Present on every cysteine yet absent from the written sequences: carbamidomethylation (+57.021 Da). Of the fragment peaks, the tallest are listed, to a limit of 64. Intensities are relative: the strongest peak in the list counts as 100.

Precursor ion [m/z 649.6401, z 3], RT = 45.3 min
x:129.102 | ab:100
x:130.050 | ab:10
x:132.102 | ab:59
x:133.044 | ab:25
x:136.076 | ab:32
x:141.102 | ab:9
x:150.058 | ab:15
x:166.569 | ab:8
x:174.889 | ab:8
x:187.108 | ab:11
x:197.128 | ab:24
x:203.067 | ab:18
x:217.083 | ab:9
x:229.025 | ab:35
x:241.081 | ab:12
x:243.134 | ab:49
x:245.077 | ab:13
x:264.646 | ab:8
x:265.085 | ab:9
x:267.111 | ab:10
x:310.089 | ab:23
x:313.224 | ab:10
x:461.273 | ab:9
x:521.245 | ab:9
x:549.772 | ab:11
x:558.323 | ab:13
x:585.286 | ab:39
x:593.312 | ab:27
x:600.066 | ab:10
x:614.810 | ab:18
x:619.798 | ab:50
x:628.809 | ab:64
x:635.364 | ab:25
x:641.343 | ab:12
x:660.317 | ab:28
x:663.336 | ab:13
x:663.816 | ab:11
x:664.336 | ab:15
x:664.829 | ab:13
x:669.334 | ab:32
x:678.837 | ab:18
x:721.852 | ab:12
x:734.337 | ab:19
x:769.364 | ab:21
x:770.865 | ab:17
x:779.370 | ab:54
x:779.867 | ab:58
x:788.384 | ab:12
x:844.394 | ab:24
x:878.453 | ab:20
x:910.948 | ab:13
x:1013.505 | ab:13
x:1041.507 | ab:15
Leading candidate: KSQRYSGAYGASVSDEEL
Match confidence: probable, 90%
Molecular formula: C82H127N23O32
Theoretical neutral mass: 1945.9017 Da
Mass error: -1.7 ppm
Matched intensity: 43%
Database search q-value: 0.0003
Observed mass: 1945.898 Da
Residues whose order the peaks leave open: K1-A8, V13-S14
What each peak is:
x:129.102 | ab:100 | ann:?
x:130.050 | ab:10 | ann:?
x:132.102 | ab:59 | ann:y1
x:133.044 | ab:25 | ann:?
x:136.076 | ab:32 | ann:imm(Y)
x:141.102 | ab:9 | ann:?
x:150.058 | ab:15 | ann:?
x:166.569 | ab:8 | ann:?
x:174.889 | ab:8 | ann:?
x:187.108 | ab:11 | ann:?
x:197.128 | ab:24 | ann:?
x:203.067 | ab:18 | ann:?
x:217.083 | ab:9 | ann:?
x:229.025 | ab:35 | ann:?
x:241.081 | ab:12 | ann:?
x:243.134 | ab:49 | ann:y2-H2O
x:245.077 | ab:13 | ann:?
x:264.646 | ab:8 | ann:?
x:265.085 | ab:9 | ann:?
x:267.111 | ab:10 | ann:?
x:310.089 | ab:23 | ann:?
x:313.224 | ab:10 | ann:?
x:461.273 | ab:9 | ann:?
x:521.245 | ab:9 | ann:?
x:549.772 | ab:11 | ann:b10 2+
x:558.323 | ab:13 | ann:?
x:585.286 | ab:39 | ann:b11 2+
x:593.312 | ab:27 | ann:?
x:600.066 | ab:10 | ann:?
x:614.810 | ab:18 | ann:?
x:619.798 | ab:50 | ann:b12-H2O 2+
x:628.809 | ab:64 | ann:b12 2+
x:635.364 | ab:25 | ann:?
x:641.343 | ab:12 | ann:?
x:660.317 | ab:28 | ann:?
x:663.336 | ab:13 | ann:?
x:663.816 | ab:11 | ann:?
x:664.336 | ab:15 | ann:?
x:664.829 | ab:13 | ann:?
x:669.334 | ab:32 | ann:b13-H2O 2+
x:678.837 | ab:18 | ann:?
x:721.852 | ab:12 | ann:b14 2+
x:734.337 | ab:19 | ann:?
x:769.364 | ab:21 | ann:?
x:770.865 | ab:17 | ann:b15-NH3 2+
x:779.370 | ab:54 | ann:b15 2+
x:779.867 | ab:58 | ann:b15 2+ M+1
x:788.384 | ab:12 | ann:?
x:844.394 | ab:24 | ann:?
x:878.453 | ab:20 | ann:b8
x:910.948 | ab:13 | ann:?
x:1013.505 | ab:13 | ann:?
x:1041.507 | ab:15 | ann:b9

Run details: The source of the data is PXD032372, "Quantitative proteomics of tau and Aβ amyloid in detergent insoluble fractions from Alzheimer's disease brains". Sample organism: Homo sapiens. Sample details: material: frontal cortex; clinical group: Alzheimer's disease. The enzyme used for digestion was Lys-N. Mass spectrometer Orbitrap Eclipse, fragmentation HCD.